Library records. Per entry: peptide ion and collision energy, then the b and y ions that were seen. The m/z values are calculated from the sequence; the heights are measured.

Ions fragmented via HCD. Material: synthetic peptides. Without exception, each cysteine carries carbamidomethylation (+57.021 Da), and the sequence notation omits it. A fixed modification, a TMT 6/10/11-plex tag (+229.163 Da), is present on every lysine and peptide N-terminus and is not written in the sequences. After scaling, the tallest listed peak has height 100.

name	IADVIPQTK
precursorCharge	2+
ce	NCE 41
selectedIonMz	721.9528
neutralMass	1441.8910
343.254  17 = b1 / 376.276  13 = y1
414.291  9 = b2 / 477.323  15 = y2
529.318  100 = b3 / 605.382  5 = y3
628.387  32 = b4 / 702.435  47 = y4
741.471  11 = b5 / 815.519  3 = y5
914.587  1 = y6
END

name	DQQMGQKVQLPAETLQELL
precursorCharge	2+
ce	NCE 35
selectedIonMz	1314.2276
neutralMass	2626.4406
132.102  2 = y1 / 245.186  3 = y2
345.197  28 = b1 / 473.256  10 = b2
502.287  2 = y4 / 601.314  17 = b3
732.355  12 = b4 / 751.414  87 = b9^2
789.376  5 = b5 / 807.956  100 = b10^2
856.482  7 = b11^2 / 892.000  21 = b12^2
917.435  9 = b6 / 956.522  42 = b13^2
1007.046  33 = b14^2 / 1013.551  8 = y9
1063.588  20 = b15^2 / 1126.635  2 = y10
1127.617  27 = b16^2 / 1192.138  32 = b17^2
1248.680  11 = b18^2 / 1274.693  12 = b7
1373.761  12 = b8 / 1501.820  19 = b9
1614.904  19 = b10 / 1782.994  2 = b12
1912.036  1 = b13
END

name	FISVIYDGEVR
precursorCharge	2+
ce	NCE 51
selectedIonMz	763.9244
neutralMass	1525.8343
175.119  100 = y1 / 274.187  82 = y2
377.239  86 = b1 / 403.230  2 = y3
426.217  1 = y7^2 / 460.251  46 = y4
490.323  43 = b2 / 575.278  2 = y5
577.355  71 = b3 / 676.423  20 = b4
738.342  1 = y6 / 789.507  5 = b5
END